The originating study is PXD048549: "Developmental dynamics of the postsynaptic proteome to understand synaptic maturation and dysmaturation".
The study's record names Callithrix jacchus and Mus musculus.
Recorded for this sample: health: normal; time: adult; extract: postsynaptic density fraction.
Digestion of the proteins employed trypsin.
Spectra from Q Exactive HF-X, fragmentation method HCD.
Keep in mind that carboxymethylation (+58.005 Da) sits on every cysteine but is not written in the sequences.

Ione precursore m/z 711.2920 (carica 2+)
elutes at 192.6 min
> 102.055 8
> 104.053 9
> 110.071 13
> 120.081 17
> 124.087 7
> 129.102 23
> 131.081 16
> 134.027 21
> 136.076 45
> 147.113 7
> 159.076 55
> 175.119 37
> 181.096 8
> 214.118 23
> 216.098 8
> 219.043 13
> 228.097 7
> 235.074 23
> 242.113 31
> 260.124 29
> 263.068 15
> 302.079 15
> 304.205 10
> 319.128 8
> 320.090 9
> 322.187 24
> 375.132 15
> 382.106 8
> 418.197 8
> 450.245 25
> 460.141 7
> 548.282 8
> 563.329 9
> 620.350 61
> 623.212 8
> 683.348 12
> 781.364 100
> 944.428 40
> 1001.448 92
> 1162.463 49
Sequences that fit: {"TGTCGYCGLQFR": "almost certain, 99%"}
Modifications: only the fixed ones
Molecular formula: C59H88N16O21S2
Calculated mass: 1420.5751 Da
Protein match: NADH dehydrogenase [ubiquinone] iron-sulfur protein 6, mitochondrial (LOC128930923, A0A8I3ZYF9)
Taxon: Callithrix jacchus
Measured neutral mass: 1420.569 Da
Stretches of unproven order: T1-G2
Peak identities: y6 (781.364), y8 (1001.448), y5 (620.350), b2 (159.076), y9 (1162.463), immonium Y (136.076), y7 (944.428), y1 (175.119), b3-H2O (242.113), b3 (260.124), y3 (450.245), y2 (322.187), internal-TC-CO (235.074), immonium F (120.081), a2 (131.081), internal-GTC-H2O (302.079), internal-TC (263.068), internal-CG (219.043), y4 (563.329), internal-GTC (320.090), b6-H2O (623.212), internal-CGY (382.106)